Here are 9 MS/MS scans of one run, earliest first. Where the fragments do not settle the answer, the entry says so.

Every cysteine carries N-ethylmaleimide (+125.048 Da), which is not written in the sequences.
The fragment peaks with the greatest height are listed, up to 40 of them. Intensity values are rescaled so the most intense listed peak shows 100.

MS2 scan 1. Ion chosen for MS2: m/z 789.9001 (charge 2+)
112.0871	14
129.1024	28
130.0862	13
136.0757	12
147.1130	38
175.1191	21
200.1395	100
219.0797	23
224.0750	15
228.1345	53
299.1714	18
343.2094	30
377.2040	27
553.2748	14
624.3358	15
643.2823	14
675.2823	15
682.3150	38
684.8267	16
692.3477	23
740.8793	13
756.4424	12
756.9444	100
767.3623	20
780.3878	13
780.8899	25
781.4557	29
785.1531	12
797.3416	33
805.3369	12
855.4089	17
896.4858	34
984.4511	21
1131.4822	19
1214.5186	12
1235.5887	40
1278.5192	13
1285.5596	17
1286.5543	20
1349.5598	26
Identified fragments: 175.1191 [y1 +R] | 553.2748 [y4 +NYT] | 682.3150 [y5 +E] | 797.3416 [y6 +D] | 1235.5887 [y10] | 343.2094 [b3 +SVR] | 781.4557 [b7] | 896.4858 [b8 +D] | 780.3878 [p-H2O²⁺] | 780.8899 [p-NH3²⁺] | 112.0871 [immonium R-NH3] | 136.0757 [immonium Y]
First choice: SVRPLLDDENYTR selected as M+1 (confidence 90%)
Formula: C67H108N20O24 | Organism: Drosophila melanogaster

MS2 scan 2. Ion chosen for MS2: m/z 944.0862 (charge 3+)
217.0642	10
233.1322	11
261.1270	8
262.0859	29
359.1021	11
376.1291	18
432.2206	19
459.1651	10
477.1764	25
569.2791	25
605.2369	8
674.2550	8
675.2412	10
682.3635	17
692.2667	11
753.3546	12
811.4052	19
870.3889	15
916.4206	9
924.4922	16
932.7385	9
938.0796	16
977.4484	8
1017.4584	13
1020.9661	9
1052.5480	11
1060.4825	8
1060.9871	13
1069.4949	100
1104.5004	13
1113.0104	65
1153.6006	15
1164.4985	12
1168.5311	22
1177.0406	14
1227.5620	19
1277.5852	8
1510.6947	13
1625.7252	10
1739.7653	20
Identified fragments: 432.2206 [y3 +QER] | 569.2791 [y4 +H] | 682.3635 [y5 +L] | 811.4052 [y6 +E] | 924.4922 [y7 +L] | 1052.5480 [y8 +Q] | 1153.6006 [y9 +T] | 1510.6947 [y11 +CE] | 1625.7252 [y12 +D] | 1739.7653 [y13 +N] | 870.3889 [y13²⁺] | 977.4484 [y15²⁺ +TI] | 1020.9661 [y16²⁺ +S] | 1069.4949 [y17²⁺ +P] | 1113.0104 [y18²⁺ +S] | 1177.0406 [y19²⁺ +Q] | 1227.5620 [y20²⁺ +T] | 262.0859 [b2 +M(+15.99)N] | 376.1291 [b3 +N] | 477.1764 [b4 +T] | 605.2369 [b5 +Q] | 692.2667 [b6 +S] | 1060.4825 [y17-H2O²⁺] | 1060.9871 [y17-NH3²⁺] | 1104.5004 [y18-NH3²⁺] | 1168.5311 [y19-NH3²⁺] | 359.1021 [b3-NH3] | 459.1651 [b4-H2O] | 674.2550 [b6-H2O] | 675.2412 [b6-NH3] | 938.0796 [p-NH3³⁺]
First choice: M(+15.99)NNTQSPSTINDCETQLELHQER selected as M+1 (confidence 99%)
Formula: C113H181N35O46S2 | Organism: Drosophila melanogaster

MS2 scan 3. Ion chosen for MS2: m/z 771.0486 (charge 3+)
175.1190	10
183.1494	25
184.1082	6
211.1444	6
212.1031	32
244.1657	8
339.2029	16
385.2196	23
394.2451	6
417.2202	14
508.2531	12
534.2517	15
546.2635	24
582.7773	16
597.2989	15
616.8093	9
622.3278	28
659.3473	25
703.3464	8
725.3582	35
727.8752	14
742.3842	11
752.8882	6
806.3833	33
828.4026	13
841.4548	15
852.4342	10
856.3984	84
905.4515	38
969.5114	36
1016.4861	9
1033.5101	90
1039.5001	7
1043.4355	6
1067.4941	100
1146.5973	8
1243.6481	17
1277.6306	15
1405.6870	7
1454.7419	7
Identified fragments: 175.1190 [y1 +R] | 417.2202 [y3 +NQ] | 546.2635 [y4 +E] | 659.3473 [y5 +I] | 806.3833 [y6 +M(+15.99)] | 905.4515 [y7 +V] | 1033.5101 [y8 +Q] | 1146.5973 [y9 +I] | 1243.6481 [y10 +P] | 622.3278 [y10²⁺] | 1454.7419 [y12 +PN] | 727.8752 [y12²⁺] | 385.2196 [b3 +RLD] | 597.2989 [b5 +PD] | 725.3582 [b6 +Q] | 856.3984 [b7 +M] | 1067.4941 [b9 +PN] | 534.2517 [b9²⁺] | 582.7773 [b10²⁺ +P] | 1277.6306 [b11 +I] | 1405.6870 [b12 +Q] | 703.3464 [b12²⁺] | 752.8882 [b13²⁺ +V] | 742.3842 [y6-CH4SO] | 841.4548 [y7-CH4SO] | 969.5114 [y8-CH4SO] | 1016.4861 [y8-NH3] | 508.2531 [y8-H2O²⁺] | 184.1082 [b3-H2O²⁺] | 828.4026 [a7] | 1039.5001 [a9] | 183.1494 [PI-CO internal] | 211.1444 [PI internal] | 212.1031 [PN internal] | 339.2029 [PIQ internal]
First choice: RLDPDQMPNPIQVM(+15.99)IENQR selected as M+1 (confidence 99%)
Formula: C96H160N30O32S2 | Organism: Drosophila melanogaster

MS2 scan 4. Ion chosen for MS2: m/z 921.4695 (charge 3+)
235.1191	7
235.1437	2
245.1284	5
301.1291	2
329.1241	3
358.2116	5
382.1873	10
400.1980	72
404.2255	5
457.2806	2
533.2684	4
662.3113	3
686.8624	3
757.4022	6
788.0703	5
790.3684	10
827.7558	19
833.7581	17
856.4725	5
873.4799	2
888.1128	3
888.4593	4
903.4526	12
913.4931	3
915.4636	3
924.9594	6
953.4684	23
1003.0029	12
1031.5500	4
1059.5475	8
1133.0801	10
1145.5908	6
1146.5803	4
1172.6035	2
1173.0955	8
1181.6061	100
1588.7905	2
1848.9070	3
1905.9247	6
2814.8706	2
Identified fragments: 404.2255 [y4] | 533.2684 [y5 +E] | 662.3113 [y6 +E] | 790.3684 [y7 +Q] | 903.4526 [y8 +L] | 1031.5500 [y9 +K] | 1145.5908 [y10 +N] | 686.8624 [y12²⁺ +NL] | 1588.7905 [y14 +SE] | 1848.9070 [y16 +PY] | 924.9594 [y16²⁺] | 1905.9247 [y17 +G] | 953.4684 [y17²⁺] | 1003.0029 [y18²⁺ +V] | 1059.5475 [y19²⁺ +I] | 1133.0801 [y20²⁺ +F] | 1181.6061 [y21²⁺ +P] | 788.0703 [y21³⁺] | 833.7581 [y22³⁺ +H] | 888.1128 [y23³⁺ +Y] | 400.1980 [b3 +VYH] | 757.4022 [b6 +PFI] | 856.4725 [b7 +V] | 913.4931 [b8 +G] | 1172.6035 [y21-H2O²⁺] | 1173.0955 [y21-NH3²⁺] | 245.1284 [b2-H2O] | 382.1873 [b3-H2O] | 235.1437 [a2] | 915.4636 [p-NH3³⁺] | 235.1191 [HP internal] | 301.1291 [YH internal] | 358.2116 [PFI internal] | 457.2806 [PFIV internal]
First choice: VYHPFIVGPYSENLNKLQEETGAR selected as M+1 (confidence 99%)
Formula: C125H189N33O38 | Organism: Drosophila melanogaster

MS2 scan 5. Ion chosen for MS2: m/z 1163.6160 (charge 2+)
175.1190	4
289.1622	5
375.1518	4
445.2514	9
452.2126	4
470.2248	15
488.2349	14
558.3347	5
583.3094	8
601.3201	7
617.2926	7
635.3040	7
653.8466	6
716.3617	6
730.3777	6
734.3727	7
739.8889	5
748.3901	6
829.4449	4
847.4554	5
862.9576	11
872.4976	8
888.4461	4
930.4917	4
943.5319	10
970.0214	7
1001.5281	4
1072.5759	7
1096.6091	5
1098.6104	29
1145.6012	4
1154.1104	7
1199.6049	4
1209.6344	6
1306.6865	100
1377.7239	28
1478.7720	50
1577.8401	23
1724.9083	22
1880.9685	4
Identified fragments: 175.1190 [y1 +R] | 289.1622 [y2 +N] | 445.2514 [y4 +GV] | 558.3347 [y5 +I] | 872.4976 [y9] | 943.5319 [y10 +A] | 1072.5759 [y11 +E] | 1209.6344 [y12 +H] | 1306.6865 [y13 +P] | 653.8466 [y13²⁺] | 1377.7239 [y14 +A] | 1478.7720 [y15 +T] | 739.8889 [y15²⁺] | 1577.8401 [y16 +V] | 1724.9083 [y17 +F] | 862.9576 [y17²⁺] | 970.0214 [y19²⁺ +TI] | 488.2349 [b5] | 601.3201 [b6 +I] | 748.3901 [b7 +F] | 847.4554 [b8 +V] | 1880.9685 [b19] | 470.2248 [b5-H2O] | 583.3094 [b6-H2O] | 730.3777 [b7-H2O] | 829.4449 [b8-H2O] | 930.4917 [b9-H2O] | 1001.5281 [b10-H2O] | 1154.1104 [p-H2O²⁺] | 375.1518 [SADT internal]
First choice: ISADTIFVTAPHEASGGIIGVNR selected as M+1 (confidence 99%)
Formula: C102H165N29O33 | Organism: Drosophila melanogaster

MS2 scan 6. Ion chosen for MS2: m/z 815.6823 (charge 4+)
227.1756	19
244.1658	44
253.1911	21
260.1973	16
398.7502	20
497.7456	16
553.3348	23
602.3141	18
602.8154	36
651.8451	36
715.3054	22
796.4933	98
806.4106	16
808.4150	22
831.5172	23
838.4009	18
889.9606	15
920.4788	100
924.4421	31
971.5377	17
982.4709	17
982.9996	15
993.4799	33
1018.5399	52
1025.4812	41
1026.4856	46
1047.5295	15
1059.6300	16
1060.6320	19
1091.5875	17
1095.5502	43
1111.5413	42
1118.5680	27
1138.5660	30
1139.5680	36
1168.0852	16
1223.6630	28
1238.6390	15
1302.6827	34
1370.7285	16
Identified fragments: 244.1658 [y2 +PK] | 796.4933 [y7] | 398.7502 [y7²⁺] | 920.4788 [y16²⁺] | 1018.5399 [y18²⁺ +PV] | 715.3054 [b6] | 982.4709 [b9 +VPA] | 1095.5502 [b10 +L] | 889.9606 [b16²⁺] | 1111.5413 [b20²⁺] | 1168.0852 [b21²⁺ +L] | 1302.6827 [b12-H2O] | 651.8451 [b12-H2O²⁺] | 553.3348 [PVDKL internal]
First choice: GYEEVHVPALKPVPFDANEELQPVDKLPK selected as M+1 (confidence 90%)
Formula: C150H232N36O45 | Organism: Drosophila melanogaster

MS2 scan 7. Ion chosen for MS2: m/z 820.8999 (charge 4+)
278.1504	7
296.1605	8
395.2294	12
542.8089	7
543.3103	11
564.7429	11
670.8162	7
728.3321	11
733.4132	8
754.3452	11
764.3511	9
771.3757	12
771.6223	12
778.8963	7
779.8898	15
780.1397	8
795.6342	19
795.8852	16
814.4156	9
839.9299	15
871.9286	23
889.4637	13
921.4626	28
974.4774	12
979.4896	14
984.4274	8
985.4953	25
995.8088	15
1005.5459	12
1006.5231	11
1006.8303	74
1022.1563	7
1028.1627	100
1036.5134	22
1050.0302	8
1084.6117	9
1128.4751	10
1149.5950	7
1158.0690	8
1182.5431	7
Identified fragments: 395.2294 [y3 +TFK] | 778.8963 [y13²⁺] | 814.4156 [y14²⁺ +A] | 871.9286 [y15²⁺ +D] | 921.4626 [y16²⁺ +V] | 1006.5231 [y18²⁺ +GI] | 1050.0302 [y19²⁺ +S] | 1158.0690 [y21²⁺ +SE] | 995.8088 [y27³⁺] | 1028.1627 [y28³⁺ +P] | 771.3757 [y28⁴⁺] | 795.6342 [y29⁴⁺ +P] | 296.1605 [b3 +TPP] | 278.1504 [b3-H2O] | 771.6223 [y28⁴⁺ isotope] | 795.8852 [y29⁴⁺ isotope]
First choice: TPPPAAHFM(+15.99)SESGIVDAFIM(+31.99)LGPKPMDTFK (confidence 20%) or TPPPAAHFM(+15.99)SESGIVDAFIMLGPKPM(+31.99)DTFK (confidence 15%)
Same sequence; the site is what is uncertain.

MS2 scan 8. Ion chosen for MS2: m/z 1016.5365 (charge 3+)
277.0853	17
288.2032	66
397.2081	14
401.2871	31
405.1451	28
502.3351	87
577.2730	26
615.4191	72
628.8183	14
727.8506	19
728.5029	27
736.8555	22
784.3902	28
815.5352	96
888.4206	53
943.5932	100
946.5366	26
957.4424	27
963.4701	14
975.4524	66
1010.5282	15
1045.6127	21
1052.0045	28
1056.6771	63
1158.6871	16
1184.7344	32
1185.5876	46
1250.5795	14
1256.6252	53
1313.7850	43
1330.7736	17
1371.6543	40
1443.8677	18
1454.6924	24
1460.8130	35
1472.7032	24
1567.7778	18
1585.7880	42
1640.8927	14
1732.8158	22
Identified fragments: 288.2032 [y2 +LR] | 401.2871 [y3 +I] | 502.3351 [y4 +T] | 615.4191 [y5 +I] | 728.5029 [y6 +I] | 815.5352 [y7 +S] | 943.5932 [y8 +Q] | 1056.6771 [y9 +L] | 1184.7344 [y10 +Q] | 1313.7850 [y11 +E] | 577.2730 [b5-H2O] | 888.4206 [b8-H2O] | 975.4524 [b9-H2O] | 1185.5876 [b11-H2O] | 1256.6252 [b12-H2O] | 628.8183 [b12-H2O²⁺] | 1371.6543 [b13-H2O] | 1472.7032 [b14-H2O] | 736.8555 [b14-H2O²⁺] | 1585.7880 [b15-H2O] | 1010.5282 [p-H2O³⁺] | 397.2081 [PLAD internal]
First choice: Q(+0.98)LQSHPDVSPLADTLMEQLQSIITILR (confidence 85%)
Formula: C133H223N35O44S | Error: -4.3 ppm | Organism: Drosophila melanogaster

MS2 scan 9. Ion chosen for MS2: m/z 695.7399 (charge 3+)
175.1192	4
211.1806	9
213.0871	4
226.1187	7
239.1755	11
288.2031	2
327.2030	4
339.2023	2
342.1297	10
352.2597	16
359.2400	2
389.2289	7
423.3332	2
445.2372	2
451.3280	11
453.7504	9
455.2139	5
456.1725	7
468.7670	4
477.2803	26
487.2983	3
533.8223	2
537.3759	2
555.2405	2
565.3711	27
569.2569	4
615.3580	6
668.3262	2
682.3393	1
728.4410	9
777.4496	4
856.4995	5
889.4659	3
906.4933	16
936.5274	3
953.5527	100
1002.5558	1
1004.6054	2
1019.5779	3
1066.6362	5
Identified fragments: 175.1192 [y1 +R] | 288.2031 [y2 +L] | 359.2400 [y3 +A] | 487.2983 [y4 +Q] | 615.3580 [y5 +Q] | 728.4410 [y6 +L] | 856.4995 [y7 +Q] | 953.5527 [y8 +P] | 477.2803 [y8²⁺] | 1066.6362 [y9 +L] | 533.8223 [y9²⁺] | 239.1755 [b2 +(+26.02)-LV] | 352.2597 [b3 +L] | 451.3280 [b4 +V] | 565.3711 [b5 +N] | 777.4496 [b7 +PD] | 906.4933 [b8 +E] | 1019.5779 [b9 +L] | 936.5274 [y8-NH3] | 468.7670 [y8-NH3²⁺] | 889.4659 [b8-NH3] | 1002.5558 [b9-NH3] | 211.1806 [a2] | 423.3332 [a4] | 537.3759 [a5] | 213.0871 [PD internal] | 226.1187 [PQ internal] | 327.2030 [LVN internal] | 339.2023 [LPQ internal] | 342.1297 [PDE internal] | 455.2139 [PDEL internal] | 456.1725 [NPDE internal]
First choice: (+26.02)-LVLVNPDELLPQLQQALR (confidence 85%)
Error: -0.7 ppm | Organism: Drosophila melanogaster

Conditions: In terms of species, the sample is from Drosophila melanogaster. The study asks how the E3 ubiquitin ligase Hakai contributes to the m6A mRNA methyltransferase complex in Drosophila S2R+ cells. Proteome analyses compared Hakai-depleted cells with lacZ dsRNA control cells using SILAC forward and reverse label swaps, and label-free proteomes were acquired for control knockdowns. The sample: strain: S2R+; material: cells; genotype: control knockdown (lacZ dsRNA). The peptides come from proteins digested with trypsin. Acquisition: HCD on Q Exactive Plus.